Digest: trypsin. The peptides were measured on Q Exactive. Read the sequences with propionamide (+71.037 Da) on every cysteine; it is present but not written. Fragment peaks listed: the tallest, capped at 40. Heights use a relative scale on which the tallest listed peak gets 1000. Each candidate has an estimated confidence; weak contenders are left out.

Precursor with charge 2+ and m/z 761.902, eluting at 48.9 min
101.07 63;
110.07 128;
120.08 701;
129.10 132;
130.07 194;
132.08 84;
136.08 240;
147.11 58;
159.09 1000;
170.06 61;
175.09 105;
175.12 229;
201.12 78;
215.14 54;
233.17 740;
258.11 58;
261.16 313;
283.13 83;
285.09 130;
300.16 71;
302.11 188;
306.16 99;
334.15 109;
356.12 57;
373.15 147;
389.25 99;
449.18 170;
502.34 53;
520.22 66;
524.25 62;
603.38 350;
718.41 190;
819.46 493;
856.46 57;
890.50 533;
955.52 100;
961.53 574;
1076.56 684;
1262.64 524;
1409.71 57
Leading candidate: IFWDAATDTLTIR
Chance of being right: 0.99
Also possible: nothing close
Calculated monoisotopic mass: 1521.7827 Da
Precursor neutral mass: 1521.789 Da
Order not shown by the fragments: T11-I12
Assignments: y1 175.12, y3 389.25, y4 502.34, y5 603.38, y6 718.41, y7 819.46, y8 890.50, y9 961.53, y10 1076.56, y11 1262.64, y12 1409.71, b2 261.16, a2 233.17, int(TL) 215.14, int(DAA) 258.11, int(WD) 302.11, int(FW-CO) 306.16, int(FW) 334.15, int(WDA) 373.15, int(FWD) 449.18, int(FWDA) 520.22, immonium F 120.08, immonium W 159.09